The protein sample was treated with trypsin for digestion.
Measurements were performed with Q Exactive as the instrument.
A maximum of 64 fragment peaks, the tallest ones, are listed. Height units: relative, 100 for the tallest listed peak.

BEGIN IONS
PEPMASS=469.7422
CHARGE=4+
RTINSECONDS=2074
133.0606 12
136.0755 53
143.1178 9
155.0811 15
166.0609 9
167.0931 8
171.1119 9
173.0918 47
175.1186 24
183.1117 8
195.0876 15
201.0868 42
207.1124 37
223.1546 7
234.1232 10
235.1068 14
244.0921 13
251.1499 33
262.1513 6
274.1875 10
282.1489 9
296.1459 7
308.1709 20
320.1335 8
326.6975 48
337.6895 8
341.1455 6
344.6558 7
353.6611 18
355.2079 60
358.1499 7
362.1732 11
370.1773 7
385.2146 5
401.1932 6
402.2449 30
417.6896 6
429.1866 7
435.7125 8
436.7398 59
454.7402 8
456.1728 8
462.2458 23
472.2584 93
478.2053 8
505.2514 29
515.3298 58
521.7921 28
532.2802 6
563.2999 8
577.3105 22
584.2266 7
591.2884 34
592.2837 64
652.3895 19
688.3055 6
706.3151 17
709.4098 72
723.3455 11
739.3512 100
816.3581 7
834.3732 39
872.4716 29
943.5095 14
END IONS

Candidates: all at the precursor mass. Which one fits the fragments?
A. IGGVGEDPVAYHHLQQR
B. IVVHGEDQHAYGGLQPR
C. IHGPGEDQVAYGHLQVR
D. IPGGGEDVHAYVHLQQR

C, i.e. IHGPGEDQVAYGHLQVR. Matching the b and y ions to the spectrum gives 2 for A, 1 for B, 22 for C and 3 for D.

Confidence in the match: near certain
Peak annotations: {"472.2584": "y(8)²⁺", "709.4098": "y(6)", "355.2079": "y(6)²⁺", "436.7398": "y(7)²⁺", "515.3298": "y(4)", "136.0755": "imm Y", "326.6975": "y(5)²⁺", "834.3732": "b(8)", "207.1124": "int(AY-CO)", "591.2884": "b(6)", "251.1499": "b(2)", "402.2449": "y(3)", "872.4716": "y(7)", "521.7921": "y(9)²⁺", "175.1186": "y(1)", "462.2458": "b(5)", "577.3105": "y(10)-NH3²⁺", "308.1709": "b(3)", "652.3895": "y(5)", "353.6611": "b(7)²⁺", "706.3151": "b(7)", "195.0876": "int(HG)", "155.0811": "int(GP)", "943.5095": "y(8)", "235.1068": "int(AY)", "244.0921": "int(DQ)", "274.1875": "y(2)", "143.1178": "int(VA-CO)", "171.1119": "int(VA)", "167.0931": "int(HG-CO)", "429.1866": "int(AYGH)", "358.1499": "int(YGH)", "816.3581": "b(8)-H2O", "223.1546": "a(2)", "296.1459": "b(6)²⁺", "344.6558": "b(7)-H2O²⁺", "417.6896": "b(8)²⁺", "341.1455": "int(GPGE)", "688.3055": "b(7)-H2O", "385.2146": "y(3)-NH3"}